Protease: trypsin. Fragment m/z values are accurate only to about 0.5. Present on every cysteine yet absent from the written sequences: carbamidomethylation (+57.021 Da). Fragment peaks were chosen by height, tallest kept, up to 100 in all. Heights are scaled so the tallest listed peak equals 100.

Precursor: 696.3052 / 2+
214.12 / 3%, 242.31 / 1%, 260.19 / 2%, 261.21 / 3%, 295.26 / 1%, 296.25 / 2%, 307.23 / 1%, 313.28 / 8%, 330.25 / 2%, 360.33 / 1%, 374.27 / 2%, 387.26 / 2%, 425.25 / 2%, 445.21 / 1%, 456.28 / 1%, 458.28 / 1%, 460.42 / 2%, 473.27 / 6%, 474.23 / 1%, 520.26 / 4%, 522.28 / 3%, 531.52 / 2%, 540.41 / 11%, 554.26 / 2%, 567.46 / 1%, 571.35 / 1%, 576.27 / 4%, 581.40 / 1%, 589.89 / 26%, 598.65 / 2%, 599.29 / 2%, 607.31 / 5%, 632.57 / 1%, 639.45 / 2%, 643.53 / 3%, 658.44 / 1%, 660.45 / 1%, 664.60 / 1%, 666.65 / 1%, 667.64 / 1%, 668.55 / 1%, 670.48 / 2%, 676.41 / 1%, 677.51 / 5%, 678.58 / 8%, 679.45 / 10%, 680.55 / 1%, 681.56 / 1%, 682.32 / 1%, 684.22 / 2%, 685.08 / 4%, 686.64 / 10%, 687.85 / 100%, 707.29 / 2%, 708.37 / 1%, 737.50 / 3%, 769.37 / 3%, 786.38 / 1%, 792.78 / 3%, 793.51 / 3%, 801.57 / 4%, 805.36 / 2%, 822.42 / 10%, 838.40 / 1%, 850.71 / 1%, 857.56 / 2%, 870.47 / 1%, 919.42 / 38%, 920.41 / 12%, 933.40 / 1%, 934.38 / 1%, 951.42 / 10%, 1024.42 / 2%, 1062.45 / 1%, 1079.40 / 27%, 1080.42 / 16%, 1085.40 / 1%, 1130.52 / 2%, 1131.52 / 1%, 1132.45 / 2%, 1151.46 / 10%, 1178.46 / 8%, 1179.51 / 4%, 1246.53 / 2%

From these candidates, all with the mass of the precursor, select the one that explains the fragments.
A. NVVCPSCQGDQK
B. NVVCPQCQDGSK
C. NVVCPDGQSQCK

C, that is, NVVCPDGQSQCK.

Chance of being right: 0.99
Matched peaks: 919.42 y8, 1079.40 y9, 589.89 y10²⁺, 1080.42 y9+i, 920.41 y8+i, 540.41 y9²⁺, 822.42 y7, 313.28 b3, 1178.46 y10, 473.27 b4, 1179.51 y10+i, 522.28 y4, 214.12 b2, 707.29 y6, 474.23 b4+i, 708.37 y6+i